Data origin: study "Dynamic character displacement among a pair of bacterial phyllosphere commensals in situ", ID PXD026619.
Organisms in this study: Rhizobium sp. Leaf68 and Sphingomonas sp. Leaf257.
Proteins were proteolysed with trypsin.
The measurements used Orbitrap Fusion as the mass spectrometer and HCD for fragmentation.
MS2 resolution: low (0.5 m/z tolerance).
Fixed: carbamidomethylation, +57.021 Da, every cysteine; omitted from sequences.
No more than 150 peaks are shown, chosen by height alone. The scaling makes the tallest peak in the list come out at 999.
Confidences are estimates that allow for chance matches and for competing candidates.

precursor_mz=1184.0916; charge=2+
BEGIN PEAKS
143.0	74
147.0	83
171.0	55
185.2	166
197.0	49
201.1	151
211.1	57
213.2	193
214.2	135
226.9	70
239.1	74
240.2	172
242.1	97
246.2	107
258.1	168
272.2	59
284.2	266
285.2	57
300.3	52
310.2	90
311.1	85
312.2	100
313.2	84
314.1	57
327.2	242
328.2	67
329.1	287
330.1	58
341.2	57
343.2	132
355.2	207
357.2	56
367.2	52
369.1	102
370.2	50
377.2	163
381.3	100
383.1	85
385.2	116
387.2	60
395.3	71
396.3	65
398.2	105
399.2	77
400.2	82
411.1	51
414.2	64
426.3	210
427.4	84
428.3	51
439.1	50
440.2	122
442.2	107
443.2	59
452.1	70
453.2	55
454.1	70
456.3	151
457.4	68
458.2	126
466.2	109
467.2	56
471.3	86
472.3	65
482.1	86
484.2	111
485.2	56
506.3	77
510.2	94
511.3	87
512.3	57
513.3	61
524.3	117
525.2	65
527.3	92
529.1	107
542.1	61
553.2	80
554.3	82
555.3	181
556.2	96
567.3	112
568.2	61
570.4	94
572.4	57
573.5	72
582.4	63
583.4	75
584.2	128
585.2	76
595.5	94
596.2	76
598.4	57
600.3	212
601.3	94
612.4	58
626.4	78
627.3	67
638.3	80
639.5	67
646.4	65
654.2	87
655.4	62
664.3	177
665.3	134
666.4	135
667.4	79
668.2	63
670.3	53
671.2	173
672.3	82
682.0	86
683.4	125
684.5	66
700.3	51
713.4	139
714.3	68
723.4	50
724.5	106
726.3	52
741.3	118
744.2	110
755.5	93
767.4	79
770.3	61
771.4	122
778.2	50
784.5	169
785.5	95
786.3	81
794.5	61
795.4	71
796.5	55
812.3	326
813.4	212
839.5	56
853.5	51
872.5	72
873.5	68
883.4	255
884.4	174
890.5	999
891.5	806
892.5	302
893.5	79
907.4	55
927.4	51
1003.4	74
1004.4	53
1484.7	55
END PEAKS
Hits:
- LVAAAEQEAPASPEIPEGTEMVK (confident, 99%)
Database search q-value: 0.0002
Observed mass: 2366.169 Da
Matched peaks: {"147.0": "y1", "246.2": "y2", "377.2": "y3", "506.3": "y4", "664.3": "y6", "890.5": "y8", "1484.7": "y14", "213.2": "b2", "284.2": "b3", "355.2": "b4", "426.3": "b5", "555.3": "b6", "683.4": "b7", "812.3": "b8", "883.4": "b9", "646.4": "y6-H2O", "666.4": "b7-NH3", "795.4": "b8-NH3", "185.2": "a2", "327.2": "a4", "398.2": "a5", "527.3": "a6", "784.5": "a8", "427.4": "b5 M+1", "684.5": "b7 M+1", "813.4": "b8 M+1", "884.4": "b9 M+1"}